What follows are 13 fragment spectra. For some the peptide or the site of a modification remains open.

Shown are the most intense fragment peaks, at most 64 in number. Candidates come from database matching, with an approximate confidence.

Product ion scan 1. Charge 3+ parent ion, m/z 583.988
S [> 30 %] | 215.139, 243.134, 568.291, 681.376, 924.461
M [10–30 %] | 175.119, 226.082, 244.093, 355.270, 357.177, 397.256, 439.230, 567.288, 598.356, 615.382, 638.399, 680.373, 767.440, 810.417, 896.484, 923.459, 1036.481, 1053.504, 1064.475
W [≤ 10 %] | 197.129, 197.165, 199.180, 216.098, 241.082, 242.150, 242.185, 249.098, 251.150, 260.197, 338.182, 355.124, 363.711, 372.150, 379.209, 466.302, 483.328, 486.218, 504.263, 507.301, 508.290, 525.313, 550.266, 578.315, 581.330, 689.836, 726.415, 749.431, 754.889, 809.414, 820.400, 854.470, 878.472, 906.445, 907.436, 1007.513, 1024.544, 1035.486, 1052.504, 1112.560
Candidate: KLIQDQQEQ(deam)IQHLK [0.99]
Mods: deamidation on Q9
Chemical formula: C76H128N22O25
Matched intensity: 30%
Observed mass: 1748.942 Da
Marked peaks:
568.29  y9-NH3²⁺
767.44  y6
896.48  y7
638.40  y5
357.18  internal-IQD
397.26  y3
355.27  b3
598.36  b5
525.31  y4
726.42  b6
260.20  y2
466.30  b4-NH3
242.19  b2
379.21  internal-IQH
1007.51  y8-NH3
1112.56  b9
854.47  b7
372.15  internal-QDQ
483.33  b4
689.84  y11-NH3²⁺
578.32  precursor-NH3³⁺
507.30  y4-H2O
581.33  b5-NH3
878.47  y7-H2O
508.29  y4-NH3
504.26  y8-NH3²⁺
1024.54  y8
363.71  b6²⁺
754.89  y12²⁺

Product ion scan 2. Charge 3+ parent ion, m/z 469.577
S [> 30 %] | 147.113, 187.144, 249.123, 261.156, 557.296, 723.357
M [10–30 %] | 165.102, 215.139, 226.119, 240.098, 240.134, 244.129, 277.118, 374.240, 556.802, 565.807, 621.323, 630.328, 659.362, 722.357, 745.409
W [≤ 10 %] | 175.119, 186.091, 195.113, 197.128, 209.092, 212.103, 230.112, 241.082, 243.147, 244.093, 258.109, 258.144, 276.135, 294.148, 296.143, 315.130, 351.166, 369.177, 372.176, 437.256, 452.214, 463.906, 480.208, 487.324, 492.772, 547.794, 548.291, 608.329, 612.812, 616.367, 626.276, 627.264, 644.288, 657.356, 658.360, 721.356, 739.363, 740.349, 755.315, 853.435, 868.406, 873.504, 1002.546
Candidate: FQ(deam)QEKEELINK [0.99]
Mods: deamidation on Q2
Chemical formula: C62H99N15O22
Matched intensity: 48%
Observed mass: 1405.709 Da
Marked peaks:
249.12  a2
261.16  y2
557.30  y9-NH3²⁺
147.11  y1
556.80  y9-H2O²⁺
621.32  y10-H2O²⁺
630.33  y10²⁺
277.12  b2
244.13  y2-NH3
565.81  y9²⁺
374.24  y3
240.13  internal-EK-H2O
745.41  y6
487.32  y4
616.37  y5
258.11  internal-Q(deam)Q
873.50  y7
437.26  y7²⁺
492.77  y8-H2O²⁺
258.14  internal-EK
372.18  internal-EEL
1002.55  y8
463.91  precursor-NH3³⁺
230.11  internal-Q(deam)Q-CO
243.15  y2-H2O

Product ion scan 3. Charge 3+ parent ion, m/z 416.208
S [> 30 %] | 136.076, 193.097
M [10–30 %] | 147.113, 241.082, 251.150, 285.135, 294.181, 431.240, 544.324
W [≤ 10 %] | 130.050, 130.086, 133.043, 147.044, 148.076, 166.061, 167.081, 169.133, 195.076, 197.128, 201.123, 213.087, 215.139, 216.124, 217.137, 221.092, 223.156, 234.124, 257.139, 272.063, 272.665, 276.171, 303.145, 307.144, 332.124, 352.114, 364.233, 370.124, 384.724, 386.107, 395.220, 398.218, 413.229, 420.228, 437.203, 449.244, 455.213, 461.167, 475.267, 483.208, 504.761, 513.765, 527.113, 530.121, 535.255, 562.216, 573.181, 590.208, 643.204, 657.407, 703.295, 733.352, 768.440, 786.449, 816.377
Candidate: GYEE(-h2o)EIIHFK [0.45]; or GYEEE(-h2o)IIHFK [0.35]; or GYE(-h2o)EEIIHFK [0.10]
Observed mass: 1245.602 Da
Marked peaks, assuming the first:
136.08  imm. Y
193.10  a2
431.24  y3
294.18  y2
285.14  internal-HF
544.32  y4
147.11  y1
241.08  internal-EE(-h2o)
251.15  internal-IH
257.14  internal-HF-CO
370.12  internal-EE(-h2o)E
398.22  internal-IHF
590.21  b5
213.09  internal-EE(-h2o)-CO
130.09  y1-NH3
657.41  y5
221.09  b2
384.72  y6-H2O²⁺
364.23  internal-IIH
703.30  b6
513.77  y8²⁺
786.45  y6
216.12  y3²⁺
483.21  internal-EE(-h2o)EI
276.17  y2-H2O
223.16  internal-IH-CO
504.76  y8-H2O²⁺
413.23  y3-H2O
352.11  internal-EE(-h2o)E-H2O
449.24  y7²⁺
768.44  y6-H2O
332.12  b3-H2O
272.67  y4²⁺
461.17  b4
562.22  a5
816.38  b7

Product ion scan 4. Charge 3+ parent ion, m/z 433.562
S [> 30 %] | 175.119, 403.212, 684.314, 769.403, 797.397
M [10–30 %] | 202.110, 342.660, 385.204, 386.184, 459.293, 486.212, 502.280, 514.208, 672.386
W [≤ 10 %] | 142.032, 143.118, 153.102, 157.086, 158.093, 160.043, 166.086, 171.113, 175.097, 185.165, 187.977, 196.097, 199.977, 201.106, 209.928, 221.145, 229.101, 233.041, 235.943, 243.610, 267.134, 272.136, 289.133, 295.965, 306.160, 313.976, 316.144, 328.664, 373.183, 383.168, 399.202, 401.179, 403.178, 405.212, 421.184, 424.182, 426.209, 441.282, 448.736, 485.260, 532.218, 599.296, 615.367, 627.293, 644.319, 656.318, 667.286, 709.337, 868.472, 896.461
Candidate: unassigned
Observed mass: 1297.664 Da

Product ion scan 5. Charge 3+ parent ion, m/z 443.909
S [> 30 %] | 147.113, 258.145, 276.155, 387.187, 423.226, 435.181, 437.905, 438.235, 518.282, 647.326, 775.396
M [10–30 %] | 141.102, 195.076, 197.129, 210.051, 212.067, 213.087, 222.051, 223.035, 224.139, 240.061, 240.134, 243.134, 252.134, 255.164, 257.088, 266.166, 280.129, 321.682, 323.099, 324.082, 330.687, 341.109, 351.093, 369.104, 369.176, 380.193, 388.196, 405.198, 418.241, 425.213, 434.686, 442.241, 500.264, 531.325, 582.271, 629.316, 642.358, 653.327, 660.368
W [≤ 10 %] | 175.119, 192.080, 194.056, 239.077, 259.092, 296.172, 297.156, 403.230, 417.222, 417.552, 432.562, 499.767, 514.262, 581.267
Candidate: QK(cam)QIDEIRDK [0.65]; or (cam)-QKQIDEIRDK [0.10]
Observed mass: 1328.705 Da
Marked peaks, assuming the first:
438.24  precursor-NH3³⁺
147.11  y1
775.40  y6
437.91  precursor-H2O³⁺
660.37  y5
531.33  y4
425.21  b3-NH3
330.69  y5²⁺
500.26  y8-NH3²⁺
321.68  y5-H2O²⁺
418.24  y3
266.17  y4²⁺
388.20  y6²⁺
442.24  b3
642.36  y5-H2O
653.33  b5-NH3
296.17  b2-H2O
499.77  y8-H2O²⁺
514.26  internal-DEIR
297.16  b2-NH3

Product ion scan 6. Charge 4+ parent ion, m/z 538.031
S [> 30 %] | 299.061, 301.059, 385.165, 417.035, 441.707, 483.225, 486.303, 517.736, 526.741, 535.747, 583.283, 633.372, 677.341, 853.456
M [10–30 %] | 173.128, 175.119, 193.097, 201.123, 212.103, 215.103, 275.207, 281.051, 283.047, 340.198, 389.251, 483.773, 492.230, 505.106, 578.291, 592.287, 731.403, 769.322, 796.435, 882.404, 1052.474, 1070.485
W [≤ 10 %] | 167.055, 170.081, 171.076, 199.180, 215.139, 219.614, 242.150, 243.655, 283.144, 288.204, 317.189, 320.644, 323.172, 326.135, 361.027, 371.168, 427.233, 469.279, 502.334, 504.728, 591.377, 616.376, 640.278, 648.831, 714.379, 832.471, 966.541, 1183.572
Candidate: SRH(cam)SDELTSLLGYFPNKK [0.60]; or (cam)-SRHSDELTSLLGYFPNKK [0.10]
Observed mass: 2148.095 Da
Marked peaks, assuming the first:
526.74  b9-H2O²⁺
486.30  y4
535.75  b9²⁺
853.46  y7
385.17  b6²⁺
583.28  b10-H2O²⁺
483.23  b8-H2O²⁺
633.37  y5
677.34  b12²⁺
441.71  b7²⁺
492.23  b8²⁺
389.25  y3
592.29  b10²⁺
340.20  internal-PNK
201.12  internal-SL
1052.47  b9-H2O
769.32  b6
212.10  internal-PN
173.13  internal-SL-CO
1070.49  b9
483.77  y8²⁺
796.44  y6
882.40  b7
275.21  y2
320.64  b5²⁺
243.66  y4²⁺
966.54  y8
648.83  b11²⁺
215.14  internal-LT
317.19  y5²⁺
427.23  y7²⁺
640.28  b5
469.28  y4-NH3
1183.57  b10
219.61  b3²⁺

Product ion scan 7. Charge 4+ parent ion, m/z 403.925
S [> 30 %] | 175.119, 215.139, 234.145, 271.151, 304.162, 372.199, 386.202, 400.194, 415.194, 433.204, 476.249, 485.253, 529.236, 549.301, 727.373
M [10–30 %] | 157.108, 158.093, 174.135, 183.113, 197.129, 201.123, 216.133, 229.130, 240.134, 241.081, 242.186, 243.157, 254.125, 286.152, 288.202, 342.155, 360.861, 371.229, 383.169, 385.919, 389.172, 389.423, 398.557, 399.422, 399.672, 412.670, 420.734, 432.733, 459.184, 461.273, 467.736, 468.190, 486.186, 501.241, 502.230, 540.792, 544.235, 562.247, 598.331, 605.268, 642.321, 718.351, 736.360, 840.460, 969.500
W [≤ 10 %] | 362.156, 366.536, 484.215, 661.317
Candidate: RNEELKEVEEER with an iron(III) ion in place of three protons (+52.911 Da); the site is not settled [0.90]
Observed mass: 1611.671 Da
Marked peaks:
400.19  b3
271.15  b2
175.12  y1
529.24  b4
304.16  y2
415.19  y3-H2O
372.20  a3
433.20  y3
286.15  y2-H2O
544.24  y4-H2O
501.24  a4
642.32  b5
399.67  precursor-NH3⁴⁺
242.19  internal-LK
562.25  y4
254.13  b2-NH3
158.09  y1-NH3
243.16  a2
486.19  y7²⁺
399.42  precursor-H2O⁴⁺
383.17  b3-NH3
157.11  y1-H2O
371.23  internal-ELK
362.16  y8³⁺
661.32  y5

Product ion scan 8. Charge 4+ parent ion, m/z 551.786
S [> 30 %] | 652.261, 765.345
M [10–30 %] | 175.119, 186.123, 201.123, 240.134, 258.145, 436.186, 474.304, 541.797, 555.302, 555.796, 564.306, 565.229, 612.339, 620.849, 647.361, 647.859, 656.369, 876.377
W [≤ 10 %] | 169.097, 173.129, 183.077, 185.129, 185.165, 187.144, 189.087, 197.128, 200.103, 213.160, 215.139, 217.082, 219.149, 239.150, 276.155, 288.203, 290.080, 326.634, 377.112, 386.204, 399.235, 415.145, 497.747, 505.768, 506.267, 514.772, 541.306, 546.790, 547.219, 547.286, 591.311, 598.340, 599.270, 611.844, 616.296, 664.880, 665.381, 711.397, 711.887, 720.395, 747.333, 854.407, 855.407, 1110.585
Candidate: QKETELNK(cam)VIAQLSEC(cam)EK [0.70]
Observed mass: 2203.115 Da
Marked peaks:
652.26  y5
765.35  y6
436.19  y3
565.23  y4
656.37  b11²⁺
555.80  b9-NH3²⁺
555.30  b9-H2O²⁺
240.13  b2-NH3
564.31  b9²⁺
612.34  b10-NH3²⁺
647.86  b11-NH3²⁺
647.36  b11-H2O²⁺
620.85  b10²⁺
258.15  y2-H2O
876.38  y7-NH3
201.12  internal-LS
547.22  y4-H2O
290.08  internal-EC(cam)
276.16  y2
200.10  internal-AQ
720.40  b12²⁺
239.15  b2-H2O
711.89  b12-NH3²⁺
711.40  b12-H2O²⁺
185.17  internal-VI-CO
611.84  b10-H2O²⁺
377.11  internal-SEC(cam)
1110.59  b9-NH3
217.08  internal-SE
547.29  precursor-H2O⁴⁺
326.63  y5²⁺
189.09  internal-SE-CO
747.33  y6-H2O
185.13  internal-IA
213.16  internal-VI
399.24  internal-NK(cam)V
514.77  b8²⁺
173.13  internal-LS-CO
599.27  b5-NH3
505.77  b8-H2O²⁺
616.30  b5
386.20  b3

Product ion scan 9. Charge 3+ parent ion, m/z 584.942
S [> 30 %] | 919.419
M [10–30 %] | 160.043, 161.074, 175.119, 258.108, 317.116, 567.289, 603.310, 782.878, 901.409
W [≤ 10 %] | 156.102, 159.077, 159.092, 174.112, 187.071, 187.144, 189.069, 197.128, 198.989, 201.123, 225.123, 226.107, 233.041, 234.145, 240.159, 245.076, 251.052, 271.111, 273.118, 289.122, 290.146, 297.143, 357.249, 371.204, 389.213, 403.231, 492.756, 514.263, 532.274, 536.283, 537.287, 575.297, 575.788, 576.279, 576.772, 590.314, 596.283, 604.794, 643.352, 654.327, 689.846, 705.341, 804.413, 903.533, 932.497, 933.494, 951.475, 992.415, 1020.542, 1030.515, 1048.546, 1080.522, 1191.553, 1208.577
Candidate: GMGEAVQEFVDK(cam)EEK [0.50]; or GMGEAVQEFVDKEEK(cam) [0.10]; or GMGEAVQEFVDKEE(cam)K [0.10]; or GMGEAVQEFVDKE(cam)EK [0.10]
Observed mass: 1751.804 Da
Marked peaks, assuming the first:
782.88  y13²⁺
161.07  a2
1080.52  y8
189.07  b2
689.85  y11²⁺
951.48  y7
604.79  y9²⁺
654.33  y10²⁺
705.34  y5
1208.58  y9
596.28  y9-NH3²⁺
1191.55  y9-NH3
590.31  y4
804.41  y6

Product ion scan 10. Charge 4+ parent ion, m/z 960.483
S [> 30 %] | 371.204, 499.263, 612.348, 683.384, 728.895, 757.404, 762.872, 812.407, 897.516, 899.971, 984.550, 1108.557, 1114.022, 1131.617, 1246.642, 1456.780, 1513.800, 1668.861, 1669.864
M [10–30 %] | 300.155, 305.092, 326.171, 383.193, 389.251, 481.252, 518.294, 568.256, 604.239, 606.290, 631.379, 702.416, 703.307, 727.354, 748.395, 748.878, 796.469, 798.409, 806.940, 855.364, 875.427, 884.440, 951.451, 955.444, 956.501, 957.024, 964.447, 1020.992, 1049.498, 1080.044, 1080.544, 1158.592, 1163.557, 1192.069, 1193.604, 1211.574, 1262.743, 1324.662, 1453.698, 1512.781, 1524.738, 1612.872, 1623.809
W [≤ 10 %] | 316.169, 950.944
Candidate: MAIN(deam)HTGEKEVLEAVGSC(cam)LGEVGPIDFSTIAIQHSK [0.95]
Mods: deamidation on N4 and carbamidomethylation on C18
Chemical formula: C166H268N44O56S2
Matched intensity: 80%
Observed mass: 3837.903 Da
Marked peaks:
1513.80  y14
683.38  y6
1246.64  y11
757.40  y14²⁺
984.55  y9
762.87  b14²⁺
1456.78  y13
1131.62  y10
371.20  y3
499.26  y4
1108.56  y21²⁺
812.41  b15²⁺
612.35  y5
728.90  y13²⁺
899.97  y17²⁺
1114.02  b21²⁺
897.52  y8
326.17  internal-PID
383.19  internal-EVGP
806.94  y15²⁺
796.47  y7
1080.54  y20²⁺ isotope
568.26  b5
1193.60  y23²⁺
1623.81  b15
727.35  b13²⁺
1211.57  b11
1612.87  y15
1163.56  b22²⁺
964.45  b18²⁺
1192.07  b23²⁺
1524.74  b14
1453.70  b13
606.29  b11²⁺
855.36  b8
305.09  internal-GSC(cam)
1324.66  b12
1049.50  b20²⁺
481.25  y4-H2O
884.44  b17²⁺
875.43  b17-H2O²⁺
300.16  internal-AIN(deam)
1080.04  y20²⁺
1020.99  b19²⁺
955.44  b18-H2O²⁺
748.40  y14-H2O²⁺
316.17  b3

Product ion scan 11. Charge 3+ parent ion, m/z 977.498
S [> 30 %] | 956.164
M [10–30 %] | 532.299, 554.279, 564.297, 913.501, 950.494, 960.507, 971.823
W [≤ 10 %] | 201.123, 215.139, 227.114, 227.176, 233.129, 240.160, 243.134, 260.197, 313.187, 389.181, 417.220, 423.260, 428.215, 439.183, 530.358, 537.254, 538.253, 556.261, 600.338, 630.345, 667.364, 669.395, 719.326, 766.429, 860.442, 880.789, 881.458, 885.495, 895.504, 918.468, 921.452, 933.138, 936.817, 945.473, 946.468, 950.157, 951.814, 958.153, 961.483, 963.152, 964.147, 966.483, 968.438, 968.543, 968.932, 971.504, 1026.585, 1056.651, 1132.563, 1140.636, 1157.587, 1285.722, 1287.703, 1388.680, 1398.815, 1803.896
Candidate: VTMLRPK(cam)EDENSWFNLFVIHQNR [0.35]; or VTM(cam)LRPKEDENSWFNLFVIHQNR [0.30]; or VTMLRPKE(cam)DENSWFNLFVIHQNR [0.05]
Observed mass: 2929.472 Da
Marked peaks, assuming the first:
971.82  precursor-NH3³⁺
913.50  y7
554.28  y4
564.30  b9²⁺
667.36  y5
1140.64  y9
766.43  y6
201.12  b2
1287.70  y10
1803.90  y14
1132.56  b18²⁺
1026.59  y8
417.22  y3
537.25  y4-NH3

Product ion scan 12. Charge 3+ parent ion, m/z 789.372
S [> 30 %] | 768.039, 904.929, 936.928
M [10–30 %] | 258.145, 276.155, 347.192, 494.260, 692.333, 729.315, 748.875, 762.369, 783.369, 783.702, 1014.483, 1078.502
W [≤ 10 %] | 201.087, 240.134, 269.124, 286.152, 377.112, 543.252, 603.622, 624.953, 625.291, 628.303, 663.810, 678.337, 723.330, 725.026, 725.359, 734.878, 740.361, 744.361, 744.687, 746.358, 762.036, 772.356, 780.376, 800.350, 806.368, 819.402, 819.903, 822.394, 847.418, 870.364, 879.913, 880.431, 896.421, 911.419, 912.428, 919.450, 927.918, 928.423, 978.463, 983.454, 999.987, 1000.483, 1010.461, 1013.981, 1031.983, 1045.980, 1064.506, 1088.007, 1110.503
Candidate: ERQEGEAKTANQLM(cam)NDFAEK [0.20]; or ERQEGEAK(cam)TANQLMNDFAEK [0.20]
Observed mass: 2365.094 Da
Marked peaks, assuming the first:
936.93  b16²⁺
783.70  precursor-NH3³⁺
258.15  y2-H2O
494.26  y4
276.16  y2
347.19  y3
783.37  precursor-H2O³⁺
729.32  b6
1110.50  b19²⁺
1045.98  b18²⁺
822.39  b14²⁺
1010.46  b17²⁺
746.36  y19³⁺
543.25  b4
928.42  b16-NH3²⁺
1031.98  y18-H2O²⁺
269.12  b2-NH3
819.90  y14²⁺ isotope
800.35  b7
819.40  y14²⁺
286.15  b2
723.33  y6
927.92  b16-H2O²⁺
912.43  y16²⁺
772.36  a7
911.42  b8-NH3

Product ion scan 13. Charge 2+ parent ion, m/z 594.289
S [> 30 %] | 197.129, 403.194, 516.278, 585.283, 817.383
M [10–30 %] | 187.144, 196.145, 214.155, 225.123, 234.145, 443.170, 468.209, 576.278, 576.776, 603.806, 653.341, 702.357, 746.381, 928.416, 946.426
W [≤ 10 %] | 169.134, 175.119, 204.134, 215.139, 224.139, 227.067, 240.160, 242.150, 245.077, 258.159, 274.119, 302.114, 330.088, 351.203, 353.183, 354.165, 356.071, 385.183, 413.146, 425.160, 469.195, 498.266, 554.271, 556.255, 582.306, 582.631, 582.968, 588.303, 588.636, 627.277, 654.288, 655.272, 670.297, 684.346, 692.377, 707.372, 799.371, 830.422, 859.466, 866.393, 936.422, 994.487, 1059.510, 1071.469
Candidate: none found
Observed mass: 1186.563 Da

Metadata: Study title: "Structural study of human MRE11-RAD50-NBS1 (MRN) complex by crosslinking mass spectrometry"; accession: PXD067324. The biological source of the sample is Homo sapiens. Crosslinking mass spectrometry of purified recombinant human MRE11-RAD50-NBS1 (MRN) complex bound to DNA in the presence of ATM, to support cryo-EM structural models of DNA end sensing. One crosslinked gel sample was injected twice with two stepped collision energy settings. Cleavage enzyme: trypsin. For these measurements the instrument was Orbitrap Exploris 480. Fragment peaks have been charge-reduced to 1+ wherever their charge could be determined.